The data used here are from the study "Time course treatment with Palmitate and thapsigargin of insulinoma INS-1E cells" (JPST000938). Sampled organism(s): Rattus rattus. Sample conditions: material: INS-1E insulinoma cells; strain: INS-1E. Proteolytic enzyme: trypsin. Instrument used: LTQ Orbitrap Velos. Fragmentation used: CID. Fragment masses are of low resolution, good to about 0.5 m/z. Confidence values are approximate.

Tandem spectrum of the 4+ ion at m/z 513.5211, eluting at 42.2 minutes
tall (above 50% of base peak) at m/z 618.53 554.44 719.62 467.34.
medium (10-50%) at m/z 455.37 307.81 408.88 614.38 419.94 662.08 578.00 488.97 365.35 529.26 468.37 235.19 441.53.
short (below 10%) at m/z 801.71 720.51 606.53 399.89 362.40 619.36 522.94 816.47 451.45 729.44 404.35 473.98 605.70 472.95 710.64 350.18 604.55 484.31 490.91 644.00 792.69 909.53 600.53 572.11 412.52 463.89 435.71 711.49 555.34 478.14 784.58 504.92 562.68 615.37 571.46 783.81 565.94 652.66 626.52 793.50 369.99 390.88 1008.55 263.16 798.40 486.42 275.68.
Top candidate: [iTRAQ8plex]-RFDDAVVQSDM[Dioxidation]K[iTRAQ8plex]
Confidence: 0.90
Elemental formula: C73[13C]14H143N23[15N]2O29S; Theoretical neutral mass: 2050.0615 Da; Precursor mass error: -3.0 ppm; Explained intensity: 56%; Backbone bonds with an ion: 9 of 11; Precursor neutral mass: 2050.055 Da; Order not fixed by the main ion series: R1-D3
Peak labels: {"451.45": "y(1) +K[iTRAQ8plex]", "614.38": "y(2) +M[Dioxidation]", "307.81": "y(2)^2+", "729.44": "y(3) +D", "365.35": "y(3)^2+", "816.47": "y(4) +S", "408.88": "y(4)^2+", "362.40": "b(3)^2+ +[iTRAQ8plex]-RFD", "419.94": "b(4)^2+ +D", "909.53": "b(5) +A", "455.37": "b(5)^2+", "1008.55": "b(6) +V", "504.92": "b(6)^2+", "554.44": "b(7)^2+ +V", "618.53": "b(8)^2+ +Q", "662.08": "b(9)^2+ +S", "719.62": "b(10)^2+ +D", "798.40": "y(4)-H2O", "615.37": "y(2) iso1"}